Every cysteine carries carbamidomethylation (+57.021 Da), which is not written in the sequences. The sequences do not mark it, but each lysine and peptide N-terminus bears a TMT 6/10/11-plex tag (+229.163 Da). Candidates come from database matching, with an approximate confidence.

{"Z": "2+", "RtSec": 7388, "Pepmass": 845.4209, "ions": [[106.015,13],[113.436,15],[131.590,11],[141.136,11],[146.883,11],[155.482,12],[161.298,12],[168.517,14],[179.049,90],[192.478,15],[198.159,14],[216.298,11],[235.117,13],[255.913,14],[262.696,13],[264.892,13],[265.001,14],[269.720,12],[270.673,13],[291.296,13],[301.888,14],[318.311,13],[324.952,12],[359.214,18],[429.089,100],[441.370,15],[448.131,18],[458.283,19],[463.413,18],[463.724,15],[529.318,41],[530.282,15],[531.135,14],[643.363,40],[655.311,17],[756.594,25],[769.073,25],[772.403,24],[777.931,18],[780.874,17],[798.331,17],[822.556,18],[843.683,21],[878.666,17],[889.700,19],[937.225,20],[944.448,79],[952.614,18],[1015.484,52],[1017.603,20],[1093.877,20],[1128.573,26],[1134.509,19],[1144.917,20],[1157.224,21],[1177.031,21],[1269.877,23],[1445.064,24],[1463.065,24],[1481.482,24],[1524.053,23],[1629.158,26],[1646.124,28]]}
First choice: EVANEGDALVAGGVC (99%)
Molecular formula: C67[13C]4H117N18[15N]O26S
Theoretical neutral mass: 1688.8242 Da
Error: +1.8 ppm
Share of listed intensity explained: 28%
Cleavages seen: 9 of 14
Residues whose order the peaks leave open: G6-D7, V10-V14
Fragment matches:
* 179.049 = y1
* 359.214 = b1
* 458.283 = b2
* 529.318 = b3
* 643.363 = b4
* 772.403 = b5
* 944.448 = b7
* 1015.484 = b8
* 1128.573 = b9

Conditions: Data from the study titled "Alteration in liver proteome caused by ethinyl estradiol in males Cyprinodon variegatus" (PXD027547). Organism(s): Cyprinodon variegatus. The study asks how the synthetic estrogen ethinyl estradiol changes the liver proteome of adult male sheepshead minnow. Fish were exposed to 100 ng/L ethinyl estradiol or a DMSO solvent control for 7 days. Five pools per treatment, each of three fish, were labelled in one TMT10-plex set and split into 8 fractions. Protein cleavage by trypsin. Run on LTQ Orbitrap Elite.